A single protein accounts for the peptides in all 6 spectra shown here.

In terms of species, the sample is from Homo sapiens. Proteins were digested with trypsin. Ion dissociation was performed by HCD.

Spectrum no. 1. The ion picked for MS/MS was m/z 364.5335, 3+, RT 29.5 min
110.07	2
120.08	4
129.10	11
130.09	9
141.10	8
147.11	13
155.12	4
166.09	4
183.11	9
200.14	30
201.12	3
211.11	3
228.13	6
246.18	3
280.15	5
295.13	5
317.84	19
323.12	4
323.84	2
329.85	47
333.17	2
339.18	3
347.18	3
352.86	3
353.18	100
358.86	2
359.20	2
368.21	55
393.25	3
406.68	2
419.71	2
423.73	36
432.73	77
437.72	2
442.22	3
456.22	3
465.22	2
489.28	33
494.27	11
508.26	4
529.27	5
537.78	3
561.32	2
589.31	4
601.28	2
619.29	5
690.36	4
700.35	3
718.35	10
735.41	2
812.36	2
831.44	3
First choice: NLEGREFVK
Certainty: confident, 99%
Fragment matches:
y_1 +K	147.11
y_2 +V	246.18
y_3 +F	393.25
y_6++ +GRE	368.21
y_7++ +E	432.73
y_8++ +L	489.28
b_2 +NL	228.13
y_1-H2O	129.10
y_1-NH3	130.09
y_7-H2O++	423.73
b_2-NH3	211.11
a_2	200.14
precursor-NH3+++	358.86
imm(F)	120.08

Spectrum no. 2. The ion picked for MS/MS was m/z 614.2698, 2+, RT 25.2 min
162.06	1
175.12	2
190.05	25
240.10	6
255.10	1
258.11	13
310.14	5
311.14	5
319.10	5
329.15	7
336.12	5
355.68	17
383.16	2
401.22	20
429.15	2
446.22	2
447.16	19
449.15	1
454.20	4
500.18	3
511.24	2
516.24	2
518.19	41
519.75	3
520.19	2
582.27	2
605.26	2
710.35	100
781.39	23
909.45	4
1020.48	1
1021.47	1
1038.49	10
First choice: [Acetyl]-M[Oxidation]EQAPPDPER
Certainty: confident, 99%
Fragment matches:
y_1 +R	175.12
y_3 +PE	401.22
y_4 +D	516.24
y_6 +PP	710.35
y_6++	355.68
y_7 +A	781.39
y_8 +Q	909.45
y_9 +E	1038.49
y_9++	519.75
b_1 +[Acetyl]-M[Oxidation]	190.05
b_2 +E	319.10
b_3 +Q	447.16
b_4 +A	518.19
y_8-H2O++	446.22
y_9-H2O	1020.48
y_9-NH3++	511.24
b_2-CH4SO	255.10
b_3-CH4SO	383.16
b_3-H2O	429.15
b_4-CH4SO	454.20
b_4-H2O	500.18
a_1	162.06
precursor-CH4SO++	582.27
precursor-H2O++	605.26
int EQ-H2O	240.10
int EQ	258.11
int PPD	310.14
int EQA-H2O	311.14
int EQA	329.15
y_9-H2O 13C	1021.47

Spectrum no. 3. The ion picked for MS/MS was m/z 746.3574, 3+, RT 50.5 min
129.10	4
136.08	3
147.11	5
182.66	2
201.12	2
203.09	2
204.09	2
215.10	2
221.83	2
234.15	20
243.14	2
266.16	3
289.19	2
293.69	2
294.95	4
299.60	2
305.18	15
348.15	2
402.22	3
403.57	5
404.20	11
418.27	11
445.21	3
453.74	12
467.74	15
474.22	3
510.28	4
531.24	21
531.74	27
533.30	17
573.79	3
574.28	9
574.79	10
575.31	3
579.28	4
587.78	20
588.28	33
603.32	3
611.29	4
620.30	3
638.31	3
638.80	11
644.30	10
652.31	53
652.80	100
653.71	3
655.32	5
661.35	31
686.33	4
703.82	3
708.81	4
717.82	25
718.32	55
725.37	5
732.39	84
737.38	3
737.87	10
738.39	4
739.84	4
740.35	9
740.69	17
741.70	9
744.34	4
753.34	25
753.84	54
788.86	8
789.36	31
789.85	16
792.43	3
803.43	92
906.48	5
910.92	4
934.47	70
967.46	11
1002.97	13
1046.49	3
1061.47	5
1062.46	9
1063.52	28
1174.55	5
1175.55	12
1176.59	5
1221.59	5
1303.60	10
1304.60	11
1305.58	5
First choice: KHELM[Oxidation]QYDLEMAAQDLASK
Certainty: confident, 99%
Fragment matches:
y_1 +K	147.11
y_2 +S	234.15
y_3 +A	305.18
y_4 +L	418.27
y_6 +QD	661.35
y_7 +A	732.39
y_8 +A	803.43
y_8++	402.22
y_9 +M	934.47
y_9++	467.74
y_10 +E	1063.52
y_11 +L	1176.59
b_2 +KH	266.16
b_5 +ELM[Oxidation]	655.32
b_8 +QYD	1061.47
b_8++	531.24
b_9 +L	1174.55
b_9++	587.78
b_10 +E	1303.60
b_10++	652.31
b_11++ +M	717.82
b_12++ +A	753.34
b_13++ +A	788.86
y_1-H2O	129.10
y_4-NH3++	201.12
y_10-NH3	1046.49
b_9-NH3++	579.28
b_11-H2O++	708.81
b_12-H2O++	744.34
precursor-H2O+++	740.35
precursor-NH3+++	740.69
int MA	203.09
int EL	243.14
int LEMA	445.21
imm(Y)	136.08
b_10 13C	1304.60

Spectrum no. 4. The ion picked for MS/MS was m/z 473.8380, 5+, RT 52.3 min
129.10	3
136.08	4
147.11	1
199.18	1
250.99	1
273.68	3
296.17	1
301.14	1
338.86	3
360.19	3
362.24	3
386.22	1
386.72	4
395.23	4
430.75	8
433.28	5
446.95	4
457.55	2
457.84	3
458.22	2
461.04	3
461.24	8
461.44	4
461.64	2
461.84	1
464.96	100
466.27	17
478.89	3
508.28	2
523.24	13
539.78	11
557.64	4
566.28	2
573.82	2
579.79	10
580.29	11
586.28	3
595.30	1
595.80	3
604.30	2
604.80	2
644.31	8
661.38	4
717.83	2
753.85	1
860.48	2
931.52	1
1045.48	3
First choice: KHELMQYDLEM[Oxidation]AAQDLASKK
Certainty: confident, 99%
Fragment matches:
y_1 +K	147.11
y_3 +SK	362.24
y_4 +A	433.28
y_5++ +L	273.68
y_6 +D	661.38
y_7++ +Q	395.23
y_8 +A	860.48
y_8++	430.75
y_9 +A	931.52
y_9++	466.27
y_10++ +M[Oxidation]	539.78
y_10+++	360.19
y_11++ +E	604.30
b_4	508.28
b_8	1045.48
b_8++	523.24
b_9++ +L	579.79
b_10++ +E	644.31
b_11++ +M[Oxidation]	717.83
b_11+++	478.89
y_1-H2O	129.10
y_7-H2O++	386.22
y_7-NH3++	386.72
y_11-H2O++	595.30
y_11-NH3++	595.80
precursor-CH4SO^5	461.04
imm(Y)	136.08
b_9++ 13C	580.29
y_11++ 13C	604.80

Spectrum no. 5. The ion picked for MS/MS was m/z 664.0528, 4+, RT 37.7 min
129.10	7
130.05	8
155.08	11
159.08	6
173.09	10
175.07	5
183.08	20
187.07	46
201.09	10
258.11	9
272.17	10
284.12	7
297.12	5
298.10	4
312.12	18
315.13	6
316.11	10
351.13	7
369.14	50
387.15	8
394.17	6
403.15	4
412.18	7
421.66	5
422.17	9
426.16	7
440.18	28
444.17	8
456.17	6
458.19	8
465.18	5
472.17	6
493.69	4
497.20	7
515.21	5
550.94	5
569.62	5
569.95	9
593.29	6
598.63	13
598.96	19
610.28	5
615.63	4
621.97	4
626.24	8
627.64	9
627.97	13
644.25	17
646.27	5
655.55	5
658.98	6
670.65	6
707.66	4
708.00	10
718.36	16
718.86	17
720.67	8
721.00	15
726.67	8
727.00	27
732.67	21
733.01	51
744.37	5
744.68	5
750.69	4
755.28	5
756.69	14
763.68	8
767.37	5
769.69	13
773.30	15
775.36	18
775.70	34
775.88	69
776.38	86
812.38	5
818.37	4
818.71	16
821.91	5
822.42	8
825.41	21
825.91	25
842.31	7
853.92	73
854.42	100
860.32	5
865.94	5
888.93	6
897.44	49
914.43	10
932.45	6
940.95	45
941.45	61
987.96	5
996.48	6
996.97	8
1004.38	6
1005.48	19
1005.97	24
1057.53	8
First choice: EAEGAGEESSGVDTM[Oxidation]THNNFWLKK
Certainty: confident, 99%
Fragment matches:
y_11++	718.36
y_12++ +D	775.88
y_13++ +V	825.41
y_14++ +G	853.92
y_14+++	569.62
y_15++ +S	897.44
y_15+++	598.63
y_16++ +S	940.95
y_16+++	627.64
y_17++ +E	1005.48
y_17+++	670.65
y_19+++ +GE	732.67
y_21+++ +GA	775.36
b_2 +EA	201.09
b_4 +EG	387.15
b_5 +A	458.19
b_6 +G	515.21
b_7 +E	644.25
b_8 +E	773.30
b_9 +S	860.32
b_11 +SG	1004.38
y_1-H2O	129.10
y_15-NH3++	888.93
y_17-H2O++	996.48
y_17-NH3++	996.97
b_2-H2O	183.08
b_3-H2O	312.12
b_4-H2O	369.14
b_5-H2O	440.18
b_6-H2O	497.20
b_7-H2O	626.24
b_8-H2O	755.28
a_2	173.09
int EG-CO	159.08
int SS	175.07
int EG	187.07
int AEG	258.11
int GEE-H2O	298.10
int EGAG	315.13
int GEE	316.11
int GEES	403.15
y_14+++ 13C	569.95
y_15+++ 13C	598.96
y_16+++ 13C	627.97
y_11++ 13C	718.86
y_19+++ 13C	733.01
y_21+++ 13C	775.70
y_12++ 13C	776.38
y_13++ 13C	825.91
y_14++ 13C	854.42
y_16++ 13C	941.45

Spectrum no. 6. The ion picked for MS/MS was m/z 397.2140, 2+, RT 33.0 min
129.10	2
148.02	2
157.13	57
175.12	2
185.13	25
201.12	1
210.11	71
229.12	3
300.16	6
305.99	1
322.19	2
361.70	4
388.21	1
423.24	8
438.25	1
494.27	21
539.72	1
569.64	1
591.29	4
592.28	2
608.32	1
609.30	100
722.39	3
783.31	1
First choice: ALN[Deamidated]ATFR
Certainty: confident, 99%
Fragment matches:
y_1 +R	175.12
y_2 +F	322.19
y_3 +T	423.24
y_4 +A	494.27
y_5 +N[Deamidated]	609.30
y_6 +L	722.39
y_6++	361.70
b_2 +AL	185.13
b_3 +N[Deamidated]	300.16
y_5-H2O	591.29
a_2	157.13
precursor-H2O++	388.21
int LN[Deamidated]-CO	201.12
int LN[Deamidated]	229.12

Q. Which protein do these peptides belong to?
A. Sorting nexin-4 (SNX4, O95219).

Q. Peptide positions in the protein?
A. MEQAPPDPER (1-10), EAEGAGEESSGVDTMTHNNFWLKK (34-57), ALNATFR (206-212), KHELMQYDLEMAAQDLASK (320-338), KHELMQYDLEMAAQDLASKK (320-339), NLEGREFVK (393-401).

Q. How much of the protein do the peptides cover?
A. 16%, that is 70 of 450 residues.